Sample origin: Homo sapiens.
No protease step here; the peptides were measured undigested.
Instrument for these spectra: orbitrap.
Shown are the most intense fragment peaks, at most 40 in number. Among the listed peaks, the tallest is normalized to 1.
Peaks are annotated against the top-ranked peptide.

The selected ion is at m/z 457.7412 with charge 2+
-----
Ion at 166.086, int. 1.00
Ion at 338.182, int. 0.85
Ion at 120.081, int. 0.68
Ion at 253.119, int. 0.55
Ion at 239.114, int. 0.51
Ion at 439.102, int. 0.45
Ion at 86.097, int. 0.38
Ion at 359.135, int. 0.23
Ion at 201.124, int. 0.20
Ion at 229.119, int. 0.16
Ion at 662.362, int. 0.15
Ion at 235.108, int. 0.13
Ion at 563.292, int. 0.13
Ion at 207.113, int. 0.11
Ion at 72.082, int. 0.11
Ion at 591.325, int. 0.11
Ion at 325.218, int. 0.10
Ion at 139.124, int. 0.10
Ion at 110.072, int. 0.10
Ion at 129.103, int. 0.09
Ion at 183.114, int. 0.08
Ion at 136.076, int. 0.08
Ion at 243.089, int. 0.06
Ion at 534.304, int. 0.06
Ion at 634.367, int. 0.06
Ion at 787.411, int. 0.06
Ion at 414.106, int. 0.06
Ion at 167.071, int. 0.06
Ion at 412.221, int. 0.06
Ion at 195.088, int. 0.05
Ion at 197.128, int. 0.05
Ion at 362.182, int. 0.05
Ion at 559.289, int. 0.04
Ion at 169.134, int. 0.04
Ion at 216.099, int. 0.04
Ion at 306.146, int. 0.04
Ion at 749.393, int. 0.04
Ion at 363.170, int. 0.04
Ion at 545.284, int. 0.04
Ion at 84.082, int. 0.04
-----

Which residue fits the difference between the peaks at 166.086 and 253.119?
The peaks are 87.033 apart, matching serine (S) with residue mass 87.032.

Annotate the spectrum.
166.086 (y1 +F); 253.119 (y2 +S); 239.114 (b2 +TH); 338.182 (b3 +V); 534.304 (b5 +PV); 591.325 (b6 +G); 662.362 (b7 +A); 749.393 (b8 +S); 235.108 (y2-H2O); 306.146 (y3-H2O); 363.170 (y4-H2O); 559.289 (y6-H2O); 634.367 (a7); 169.134 (int(VP-CO)); 197.128 (int(VP)); 216.099 (int(GAS)); 412.221 (int(PVGAS)); 72.082 (imm(V)); 110.072 (imm(H)); 120.081 (imm(F))

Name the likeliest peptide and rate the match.
THVPVGASF - confident, 99%

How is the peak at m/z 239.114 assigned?
The peak at m/z 239.114 is assigned to b2, which represents the first 2 residues (TH), charge 1+.

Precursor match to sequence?
Error in ppm: +2.3 (calculated m/z 457.7402).

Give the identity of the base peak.
The ion at m/z 166.086 is y1, corresponding to the last residue (F), charge 1+.